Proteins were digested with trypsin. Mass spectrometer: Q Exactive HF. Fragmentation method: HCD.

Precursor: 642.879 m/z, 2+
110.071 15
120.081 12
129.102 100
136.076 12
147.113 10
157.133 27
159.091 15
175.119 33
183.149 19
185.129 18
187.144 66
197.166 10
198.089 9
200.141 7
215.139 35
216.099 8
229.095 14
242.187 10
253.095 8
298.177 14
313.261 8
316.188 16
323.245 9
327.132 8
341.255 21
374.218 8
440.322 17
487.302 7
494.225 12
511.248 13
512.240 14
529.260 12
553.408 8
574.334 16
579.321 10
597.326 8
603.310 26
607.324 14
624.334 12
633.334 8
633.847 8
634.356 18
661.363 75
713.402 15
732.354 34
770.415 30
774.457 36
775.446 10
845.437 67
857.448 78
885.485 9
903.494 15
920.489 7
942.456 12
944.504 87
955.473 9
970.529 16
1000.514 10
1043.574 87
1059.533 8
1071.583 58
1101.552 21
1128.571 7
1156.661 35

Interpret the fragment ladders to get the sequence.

Neutral precursor mass: 1283.743 Da, from m/z 642.879 at charge 2+.

Series: y; read from: C-terminus; start: water plus a proton (19.018):
y1 175.119: +156.101 = R
y ion 603.310: +428.191 = residues left unassigned
y ion 732.354: +129.044 = E
y ion 845.437: +113.083 = L/I
y ion 944.504: +99.067 = V
y ion 1043.574: +99.070 = V
y ion 1156.661: +113.087 = L/I
Delta mass, final y ion to intact peptide (MH+): 128.09 = K

Series: b; read from: N-terminus; start: a proton (1.007):
b2 242.187: +241.180 = a gap that could be K + L/I
b3 341.255: +99.068 = V
b4 440.322: +99.067 = V
b5 553.408: +113.086 = L/I

From these steps alone: KLVVLE(428.191 Da)R. Any L could be I.

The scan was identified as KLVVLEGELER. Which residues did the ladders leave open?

428.191 = GELE (calculated 428.191)
The peptide's calculated mass is 1283.745 Da.

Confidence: 99%
Peak annotations: [(175.119, "y1"), (242.187, "b2"), (313.261, "a3"), (323.245, "b3-H2O"), (341.255, "b3"), (440.322, "b4"), (529.260, "y4-NH3"), (553.408, "b5"), (603.310, "y5"), (732.354, "y6"), (845.437, "y7"), (944.504, "y8"), (1043.574, "y9"), (1156.661, "y10")]
Likely interfering peptide: TITISGPQEAIR (2+), giving b2 215.139, b3 316.188, y7 770.415, y8 857.448, y9 970.529, y10 1071.583